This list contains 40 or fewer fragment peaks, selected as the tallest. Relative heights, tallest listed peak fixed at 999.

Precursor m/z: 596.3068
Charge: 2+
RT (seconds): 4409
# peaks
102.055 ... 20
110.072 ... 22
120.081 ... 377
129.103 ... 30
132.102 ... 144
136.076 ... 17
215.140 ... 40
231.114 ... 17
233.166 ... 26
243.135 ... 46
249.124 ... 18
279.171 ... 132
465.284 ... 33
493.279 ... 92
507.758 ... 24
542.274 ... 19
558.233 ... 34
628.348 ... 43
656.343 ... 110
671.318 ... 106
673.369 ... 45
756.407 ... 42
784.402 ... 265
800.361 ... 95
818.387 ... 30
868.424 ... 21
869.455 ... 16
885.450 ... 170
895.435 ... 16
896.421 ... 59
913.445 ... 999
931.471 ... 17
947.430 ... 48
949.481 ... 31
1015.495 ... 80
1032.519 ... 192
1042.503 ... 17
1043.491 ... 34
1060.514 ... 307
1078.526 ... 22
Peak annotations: 132.102 y1 | 279.171 y2 | 949.481 y7 | 1078.526 y8 | 243.135 b2 | 493.279 b4 | 656.343 b5 | 784.402 b6 | 913.445 b7 | 1060.514 b8 | 818.387 y6-H2O | 931.471 y7-H2O | 895.435 b7-H2O | 896.421 b7-NH3 | 1042.503 b8-H2O | 1043.491 b8-NH3 | 215.140 a2 | 465.284 a4 | 628.348 a5 | 756.407 a6 | 885.450 a7 | 1032.519 a8 | 542.274 internal LHYQ | 558.233 internal HYQE | 102.055 imm. E | 110.072 imm. H | 120.081 imm. F | 136.076 imm. Y
Candidate: LELHYQEFI
Reliability: firm, 99%
Alternative assignments: none in contention
PTMs: none
Formula: C57H82N12O16
Precursor error: +1.6 ppm
Bond coverage: 7 of 8
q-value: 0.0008
Organism: Homo sapiens

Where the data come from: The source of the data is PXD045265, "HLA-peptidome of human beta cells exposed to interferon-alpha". The biological material was derived from Homo sapiens. Conditions of this sample: strain: ECN90 beta-cell line; material: pancreatic beta cells; treatment: interferon-alpha; fraction: even HPLC fractions pool. The analysis was done without digesting the sample with a protease. Tandem mass spectra were obtained on Q Exactive HF.